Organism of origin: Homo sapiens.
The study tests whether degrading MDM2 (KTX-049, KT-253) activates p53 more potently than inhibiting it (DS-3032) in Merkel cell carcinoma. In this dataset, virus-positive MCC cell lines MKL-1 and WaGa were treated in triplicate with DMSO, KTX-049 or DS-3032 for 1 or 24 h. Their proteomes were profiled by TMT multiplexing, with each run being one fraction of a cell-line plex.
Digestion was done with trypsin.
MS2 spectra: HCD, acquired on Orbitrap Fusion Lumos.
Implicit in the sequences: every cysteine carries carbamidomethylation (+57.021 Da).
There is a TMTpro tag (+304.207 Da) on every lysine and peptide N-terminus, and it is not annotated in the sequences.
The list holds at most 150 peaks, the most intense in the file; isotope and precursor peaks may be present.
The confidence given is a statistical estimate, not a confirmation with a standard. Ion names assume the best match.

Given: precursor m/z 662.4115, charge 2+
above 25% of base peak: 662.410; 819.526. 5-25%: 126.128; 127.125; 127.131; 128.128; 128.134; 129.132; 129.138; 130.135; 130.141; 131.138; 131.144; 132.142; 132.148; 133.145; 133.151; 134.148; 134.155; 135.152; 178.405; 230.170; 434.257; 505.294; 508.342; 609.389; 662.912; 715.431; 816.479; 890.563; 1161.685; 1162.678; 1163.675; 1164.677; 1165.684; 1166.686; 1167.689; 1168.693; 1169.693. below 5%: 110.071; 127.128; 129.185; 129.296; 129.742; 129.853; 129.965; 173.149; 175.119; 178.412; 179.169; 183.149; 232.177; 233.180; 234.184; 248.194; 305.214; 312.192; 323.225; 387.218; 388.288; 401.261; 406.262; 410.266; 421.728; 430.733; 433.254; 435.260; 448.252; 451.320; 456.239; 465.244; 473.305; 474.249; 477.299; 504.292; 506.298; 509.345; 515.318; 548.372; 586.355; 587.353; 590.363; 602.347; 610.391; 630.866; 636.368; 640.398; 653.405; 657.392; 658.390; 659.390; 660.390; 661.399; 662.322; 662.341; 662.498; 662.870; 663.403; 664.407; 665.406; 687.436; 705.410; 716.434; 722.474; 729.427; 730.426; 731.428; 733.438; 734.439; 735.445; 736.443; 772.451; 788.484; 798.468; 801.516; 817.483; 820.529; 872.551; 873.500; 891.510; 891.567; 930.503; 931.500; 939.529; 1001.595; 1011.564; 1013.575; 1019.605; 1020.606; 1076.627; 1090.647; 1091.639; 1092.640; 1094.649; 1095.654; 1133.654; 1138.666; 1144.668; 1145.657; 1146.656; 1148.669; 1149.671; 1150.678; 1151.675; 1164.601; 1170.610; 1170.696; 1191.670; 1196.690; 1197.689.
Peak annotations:
451.320 → y1 +K
508.342 → y2 +G
609.389 → y3 +T
722.474 → y4 +L
819.526 → y5 +P
410.266 → y5++
890.563 → y6 +A
434.257 → b1 +E
505.294 → b2 +A
602.347 → b3 +P
715.431 → b4 +L
816.479 → b5 +T
873.500 → b6 +G
801.516 → y5-H2O
401.261 → y5-H2O++
872.551 → y6-H2O
798.468 → b5-H2O
406.262 → a1
477.299 → a2
687.436 → a4
788.484 → a5
653.405 → p-H2O++
662.410 → p++
312.192 → internal-PLT
305.214 → intact tag
126.128 → reporter
127.125 → reporter
127.128 → reporter
127.131 → reporter
128.128 → reporter
128.134 → reporter
129.132 → reporter
129.138 → reporter
130.135 → reporter
130.141 → reporter
131.138 → reporter
131.144 → reporter
132.142 → reporter
132.148 → reporter
133.145 → reporter
133.151 → reporter
134.148 → reporter
134.155 → reporter
135.152 → reporter
435.260 → b1 isotope
506.298 → b2 isotope
509.345 → y2 isotope
610.391 → y3 isotope
662.912 → p++ isotope
716.434 → b4 isotope
817.483 → b5 isotope
820.529 → y5 isotope
891.567 → y6 isotope
Plausible peptides:
  EAPLTGK	99%
Precursor error: +2.2 ppm
Matched intensity: 71%
Bonds covered: 6 of 6
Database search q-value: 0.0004
From protein: Protein KRI1 homolog (KRI1, Q8N9T8)
Position in protein: 469-475
Observed mass: 1322.808 Da
Residues whose order the peaks leave open: none